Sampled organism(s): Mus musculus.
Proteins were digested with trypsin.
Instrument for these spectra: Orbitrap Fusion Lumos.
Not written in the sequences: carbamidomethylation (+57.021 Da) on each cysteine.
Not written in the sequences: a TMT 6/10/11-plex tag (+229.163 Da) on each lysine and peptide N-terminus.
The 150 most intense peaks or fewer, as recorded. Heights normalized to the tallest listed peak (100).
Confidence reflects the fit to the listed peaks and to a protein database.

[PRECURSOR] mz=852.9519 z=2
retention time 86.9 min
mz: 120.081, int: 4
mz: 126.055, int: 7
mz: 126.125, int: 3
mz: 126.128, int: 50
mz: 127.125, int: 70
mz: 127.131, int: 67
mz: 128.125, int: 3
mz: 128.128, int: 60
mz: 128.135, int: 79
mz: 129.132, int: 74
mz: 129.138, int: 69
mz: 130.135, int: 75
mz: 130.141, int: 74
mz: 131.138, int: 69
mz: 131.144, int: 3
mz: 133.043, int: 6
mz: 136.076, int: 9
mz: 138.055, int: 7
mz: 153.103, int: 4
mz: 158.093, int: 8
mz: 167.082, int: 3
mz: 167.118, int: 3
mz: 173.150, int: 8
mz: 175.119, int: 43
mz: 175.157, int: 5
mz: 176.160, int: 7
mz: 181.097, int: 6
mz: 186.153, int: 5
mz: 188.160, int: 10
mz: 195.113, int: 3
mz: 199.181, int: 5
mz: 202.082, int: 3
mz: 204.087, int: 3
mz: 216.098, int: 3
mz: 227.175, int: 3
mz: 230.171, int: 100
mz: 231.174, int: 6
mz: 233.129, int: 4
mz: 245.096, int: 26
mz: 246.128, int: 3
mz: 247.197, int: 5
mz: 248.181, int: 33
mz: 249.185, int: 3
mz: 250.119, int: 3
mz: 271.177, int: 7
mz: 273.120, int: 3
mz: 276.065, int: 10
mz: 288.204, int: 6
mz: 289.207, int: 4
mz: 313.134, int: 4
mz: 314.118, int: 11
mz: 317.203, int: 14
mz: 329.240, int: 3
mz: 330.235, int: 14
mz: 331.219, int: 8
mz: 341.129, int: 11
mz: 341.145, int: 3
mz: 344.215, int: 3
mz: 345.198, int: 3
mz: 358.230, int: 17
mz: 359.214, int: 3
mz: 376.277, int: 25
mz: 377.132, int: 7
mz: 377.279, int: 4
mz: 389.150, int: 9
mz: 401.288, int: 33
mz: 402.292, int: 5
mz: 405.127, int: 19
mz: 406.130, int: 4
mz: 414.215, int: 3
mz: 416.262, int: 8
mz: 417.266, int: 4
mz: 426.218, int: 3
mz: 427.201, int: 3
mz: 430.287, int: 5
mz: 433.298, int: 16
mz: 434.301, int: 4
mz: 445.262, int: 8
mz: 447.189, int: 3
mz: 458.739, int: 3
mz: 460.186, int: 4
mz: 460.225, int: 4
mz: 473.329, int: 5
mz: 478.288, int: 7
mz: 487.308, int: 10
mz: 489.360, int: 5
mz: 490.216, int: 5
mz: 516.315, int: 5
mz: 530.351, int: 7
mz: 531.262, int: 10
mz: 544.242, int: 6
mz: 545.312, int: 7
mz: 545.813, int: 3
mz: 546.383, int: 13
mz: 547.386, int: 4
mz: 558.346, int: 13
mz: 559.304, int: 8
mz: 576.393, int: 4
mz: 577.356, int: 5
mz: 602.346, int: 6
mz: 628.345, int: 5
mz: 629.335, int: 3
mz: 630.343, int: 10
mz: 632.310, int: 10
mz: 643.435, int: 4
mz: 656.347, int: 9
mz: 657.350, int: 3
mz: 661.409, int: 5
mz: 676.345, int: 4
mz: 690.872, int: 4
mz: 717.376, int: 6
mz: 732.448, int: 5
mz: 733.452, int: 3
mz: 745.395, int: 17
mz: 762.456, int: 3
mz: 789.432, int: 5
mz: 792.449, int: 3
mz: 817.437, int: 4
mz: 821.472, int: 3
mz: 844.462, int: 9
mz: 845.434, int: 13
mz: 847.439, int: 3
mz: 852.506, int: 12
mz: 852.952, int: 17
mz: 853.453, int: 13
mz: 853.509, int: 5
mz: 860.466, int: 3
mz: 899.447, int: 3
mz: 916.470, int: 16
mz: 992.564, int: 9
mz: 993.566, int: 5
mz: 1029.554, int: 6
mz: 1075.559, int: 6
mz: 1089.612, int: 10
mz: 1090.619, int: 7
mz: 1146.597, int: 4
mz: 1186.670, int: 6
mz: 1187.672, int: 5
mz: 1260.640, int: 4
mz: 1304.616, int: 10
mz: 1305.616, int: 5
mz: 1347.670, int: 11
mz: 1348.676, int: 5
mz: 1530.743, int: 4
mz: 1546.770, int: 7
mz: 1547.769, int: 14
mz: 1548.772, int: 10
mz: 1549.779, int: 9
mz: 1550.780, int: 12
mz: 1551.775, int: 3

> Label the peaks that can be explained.
* 175.119 = y(1)+
* 288.204 = y(2)+
* 401.288 = y(3)+
* 516.315 = y(4)+
* 676.345 = y(5)+
* 789.432 = y(6)+
* 860.466 = y(7)+
* 1075.559 = y(9)+
* 1146.597 = y(10)+
* 1260.640 = y(11)+
* 1347.670 = y(12)+
* 358.230 = b(1)+
* 445.262 = b(2)+
* 559.304 = b(3)+
* 630.343 = b(4)+
* 717.376 = b(5)+
* 845.434 = b(6)+
* 916.470 = b(7)+
* 1029.554 = b(8)+
* 1304.616 = b(10)+
* 158.093 = y(1)-NH3+
* 271.177 = y(2)-NH3+
* 899.447 = b(7)-NH3+
* 330.235 = a(1)+
* 602.346 = a(4)+
* 817.437 = a(6)+
* 852.952 = prec++
* 273.120 = int. SNA
* 389.150 = int. LCD
* 460.186 = int. ALCD
* 133.043 = imm(C(cam))
* 230.171 = intact tag
* 126.125 = reporter ion
* 126.128 = reporter ion
* 127.125 = reporter ion
* 127.131 = reporter ion
* 128.125 = reporter ion
* 128.128 = reporter ion
* 128.135 = reporter ion
* 129.132 = reporter ion
* 129.138 = reporter ion
* 130.135 = reporter ion
* 130.141 = reporter ion
* 131.138 = reporter ion
* 131.144 = reporter ion
* 231.174 = intact tag M+1
* 402.292 = y(3)+ M+1
* 853.453 = prec++ M+1
* 1305.616 = b(10)+ M+1
* 1348.676 = y(12)+ M+1

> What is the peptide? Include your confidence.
{"QSNASQALCDIIR": "confident, 99%"}

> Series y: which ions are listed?
y1, y2, y3, y4, y5, y6, y7, y9, y10, y11 and y12.